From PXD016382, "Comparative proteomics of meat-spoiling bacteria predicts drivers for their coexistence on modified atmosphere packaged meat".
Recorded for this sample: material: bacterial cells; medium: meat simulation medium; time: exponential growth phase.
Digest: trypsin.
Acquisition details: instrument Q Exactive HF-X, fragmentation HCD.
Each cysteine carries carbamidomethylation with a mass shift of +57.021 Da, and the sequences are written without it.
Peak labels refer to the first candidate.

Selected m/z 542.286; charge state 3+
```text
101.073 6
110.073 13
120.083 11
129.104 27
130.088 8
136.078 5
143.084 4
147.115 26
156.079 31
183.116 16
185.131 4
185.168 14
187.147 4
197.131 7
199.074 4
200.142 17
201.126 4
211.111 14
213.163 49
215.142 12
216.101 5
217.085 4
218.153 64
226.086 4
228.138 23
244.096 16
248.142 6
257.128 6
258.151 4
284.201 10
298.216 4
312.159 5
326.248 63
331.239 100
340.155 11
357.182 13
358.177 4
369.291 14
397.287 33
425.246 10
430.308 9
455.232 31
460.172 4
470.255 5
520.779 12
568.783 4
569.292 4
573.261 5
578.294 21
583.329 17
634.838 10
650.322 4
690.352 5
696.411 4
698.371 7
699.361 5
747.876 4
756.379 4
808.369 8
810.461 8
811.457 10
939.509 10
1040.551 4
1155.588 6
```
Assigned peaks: 156.079 is y1 +H; 257.128 is y2 +T; 358.177 is y3 +T; 455.232 is y4 +P; 583.329 is y5 +K; 696.411 is y6 +I; 810.461 is y7 +N; 939.509 is y8 +E; 470.255 is y8^2; 1040.551 is y9 +T; 520.779 is y9^2; 1155.588 is y10 +D; 578.294 is y10^2; 634.838 is y11^2 +L; 699.361 is y12^2 +E; 756.379 is y13^2 +N; 228.138 is b2 +LN; 357.182 is b3 +E; 569.292 is y10-H2O^2; 690.352 is y12-H2O^2; 211.111 is b2-NH3; 340.155 is b3-NH3; 200.142 is a2; 460.172 is DTEN internal; 110.073 is imm(H)
Top candidate: LNELDTENIKPTTH
Conf.: high, 99%
PTMs: none
Elemental formula: C69H113N19O26
Bonds covered: 13 of 13
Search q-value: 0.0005
Organism: Brochothrix thermosphacta
Order not fixed by the main ion series: none